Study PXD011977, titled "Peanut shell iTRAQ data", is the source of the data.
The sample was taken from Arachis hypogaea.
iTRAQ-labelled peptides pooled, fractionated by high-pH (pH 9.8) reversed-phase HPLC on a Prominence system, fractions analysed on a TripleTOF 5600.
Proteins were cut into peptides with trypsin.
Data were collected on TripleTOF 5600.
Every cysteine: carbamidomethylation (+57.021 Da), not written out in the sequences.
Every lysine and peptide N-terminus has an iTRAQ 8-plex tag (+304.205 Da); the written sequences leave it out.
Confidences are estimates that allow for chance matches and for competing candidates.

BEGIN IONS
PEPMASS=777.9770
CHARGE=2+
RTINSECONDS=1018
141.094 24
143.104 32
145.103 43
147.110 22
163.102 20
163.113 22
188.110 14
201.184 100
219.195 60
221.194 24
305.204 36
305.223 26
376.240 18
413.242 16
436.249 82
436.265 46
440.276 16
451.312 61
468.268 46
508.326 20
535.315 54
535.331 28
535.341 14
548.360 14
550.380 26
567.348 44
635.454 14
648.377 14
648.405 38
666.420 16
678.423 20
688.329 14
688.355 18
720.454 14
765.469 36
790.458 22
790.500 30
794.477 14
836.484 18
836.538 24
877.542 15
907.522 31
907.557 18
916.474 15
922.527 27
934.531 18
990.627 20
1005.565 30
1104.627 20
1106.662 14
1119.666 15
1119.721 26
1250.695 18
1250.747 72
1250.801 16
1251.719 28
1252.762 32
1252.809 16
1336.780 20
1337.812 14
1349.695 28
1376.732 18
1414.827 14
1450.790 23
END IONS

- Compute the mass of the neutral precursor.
  Subtract 1.00728 from the m/z and multiply the result by 2: 1553.939 Da.

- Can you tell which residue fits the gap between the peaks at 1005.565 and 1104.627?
  Delta = 99.062; match: valine (V) (residue mass 99.068).

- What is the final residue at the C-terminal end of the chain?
  That is lysine (K).

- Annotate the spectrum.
  451.312 y1 +K, 550.380 y2 +V, 765.469 y5 +SGA, 907.557 y7 +AA, 1119.721 y9 +VI, 436.249 b1 +M, 535.315 b2 +V, 648.405 b3 +I, 790.458 b5 +AA, 934.531 b7 +SG, 1005.565 b8 +A, 1104.627 b9 +V

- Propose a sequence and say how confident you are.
    MVIAASGAVK | 0.99

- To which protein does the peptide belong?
  mitochondrial processing peptidase (Ahy_A07g036377, A0A445CG04), residues 278 to 287 (other genes whose proteins hold it: 1).

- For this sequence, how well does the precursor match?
  The theoretical value, m/z 777.9785, yields a relative error of -1.9 ppm.